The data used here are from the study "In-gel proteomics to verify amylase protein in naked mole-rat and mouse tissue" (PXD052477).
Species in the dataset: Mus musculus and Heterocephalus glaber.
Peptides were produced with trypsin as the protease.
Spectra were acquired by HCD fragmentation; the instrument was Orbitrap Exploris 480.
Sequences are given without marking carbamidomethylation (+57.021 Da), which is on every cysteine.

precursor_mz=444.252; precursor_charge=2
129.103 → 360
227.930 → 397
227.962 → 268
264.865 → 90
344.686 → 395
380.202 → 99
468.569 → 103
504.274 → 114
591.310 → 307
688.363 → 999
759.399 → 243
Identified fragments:
504.27,y4
591.31,y5
688.36,y6
344.69,y6++
759.40,y7
380.20,y7++
Sequence: KAPSEISR
Probability correct: 99%
Not ruled out: -
Chemical formula: C37H66N12O13
Monoisotopic mass: 886.4872 Da
Matched intensity: 64%
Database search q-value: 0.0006
Neutral mass: 886.489 Da
Order not shown by the fragments: E5-R8